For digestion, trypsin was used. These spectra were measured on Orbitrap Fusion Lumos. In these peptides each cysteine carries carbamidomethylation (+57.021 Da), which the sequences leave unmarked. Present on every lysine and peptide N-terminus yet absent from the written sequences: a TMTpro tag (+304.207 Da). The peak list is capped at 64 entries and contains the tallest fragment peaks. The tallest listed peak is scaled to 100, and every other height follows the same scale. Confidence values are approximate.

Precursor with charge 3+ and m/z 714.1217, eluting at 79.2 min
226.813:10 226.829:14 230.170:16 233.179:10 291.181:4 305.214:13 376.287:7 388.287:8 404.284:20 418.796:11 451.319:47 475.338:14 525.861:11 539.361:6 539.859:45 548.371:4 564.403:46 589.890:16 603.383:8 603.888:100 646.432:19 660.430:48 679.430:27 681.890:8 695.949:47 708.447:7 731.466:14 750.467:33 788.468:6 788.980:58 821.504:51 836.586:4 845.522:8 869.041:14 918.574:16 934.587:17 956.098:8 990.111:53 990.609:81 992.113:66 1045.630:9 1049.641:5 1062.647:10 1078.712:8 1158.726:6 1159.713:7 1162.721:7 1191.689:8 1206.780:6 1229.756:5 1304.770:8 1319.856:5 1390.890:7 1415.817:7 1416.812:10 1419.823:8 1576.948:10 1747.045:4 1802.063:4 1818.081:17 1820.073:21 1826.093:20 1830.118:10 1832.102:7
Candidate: VKLEQIAADIK (almost certain, 99%)
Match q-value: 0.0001; Residues the ladder does not order: none
Assigned peaks: 305.214 -> tag ion, 376.287 -> a1, 404.284 -> b1, 418.796 -> b2++, 451.319 -> y1, 475.338 -> b3++, 539.859 -> b4++, 564.403 -> y2, 603.888 -> b5++, 660.430 -> b6++, 679.430 -> y3, 695.949 -> b7++, 708.447 -> precursor-NH3+++, 731.466 -> b8++, 750.467 -> y4, 788.980 -> b9++, 821.504 -> y5, 836.586 -> b2, 845.522 -> b10++, 869.041 -> y10++, 934.587 -> y6, 1062.647 -> y7, 1078.712 -> b4, 1191.689 -> y8, 1206.780 -> b5, 1304.770 -> y9, 1319.856 -> b6, 1390.890 -> b7, 1576.948 -> b9